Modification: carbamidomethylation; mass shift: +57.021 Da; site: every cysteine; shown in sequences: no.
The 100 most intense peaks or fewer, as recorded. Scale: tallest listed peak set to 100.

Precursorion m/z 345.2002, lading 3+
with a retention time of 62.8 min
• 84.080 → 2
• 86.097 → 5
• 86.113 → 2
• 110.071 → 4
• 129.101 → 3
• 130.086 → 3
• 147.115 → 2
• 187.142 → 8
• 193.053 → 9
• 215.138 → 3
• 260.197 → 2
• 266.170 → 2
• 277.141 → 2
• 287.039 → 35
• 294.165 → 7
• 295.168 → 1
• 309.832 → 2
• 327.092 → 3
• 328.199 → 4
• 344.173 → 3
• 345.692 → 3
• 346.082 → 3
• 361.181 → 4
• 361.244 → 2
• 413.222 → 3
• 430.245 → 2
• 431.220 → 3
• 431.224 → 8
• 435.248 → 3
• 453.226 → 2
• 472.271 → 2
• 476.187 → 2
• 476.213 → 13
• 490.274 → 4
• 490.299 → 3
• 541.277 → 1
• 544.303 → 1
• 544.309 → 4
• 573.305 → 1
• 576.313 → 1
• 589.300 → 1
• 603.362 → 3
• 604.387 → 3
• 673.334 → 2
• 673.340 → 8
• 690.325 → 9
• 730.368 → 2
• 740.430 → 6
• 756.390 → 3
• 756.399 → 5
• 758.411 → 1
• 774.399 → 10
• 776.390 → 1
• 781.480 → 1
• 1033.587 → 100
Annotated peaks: 147.115 [y1], 260.197 [y2], 361.244 [y3], 603.362 [y5], 740.430 [y6], 294.165 [b2], 431.224 [b3], 544.309 [b4], 673.340 [b5], 774.399 [b6], 129.101 [y1-H2O], 130.086 [y1-NH3], 472.271 [y4-H2O], 430.245 [y7-H2O++], 277.141 [b2-NH3], 413.222 [b3-H2O], 756.390 [b6-H2O], 435.248 [b7-H2O++], 266.170 [a2], 1033.587 [precursor], 84.080 [Imm-K-NH3], 86.097 [Imm-L/I], 110.071 [Imm-H], 295.168 [b2 isotope]
Best candidate: RHHLETIK (confident, 99%)
Modifications: none | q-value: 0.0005 | Order not shown by the fragments: R1-H2

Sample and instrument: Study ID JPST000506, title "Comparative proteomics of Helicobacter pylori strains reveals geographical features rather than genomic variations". Sample conditions: organism: Helicobacter pylori. Proteolytic enzyme: trypsin.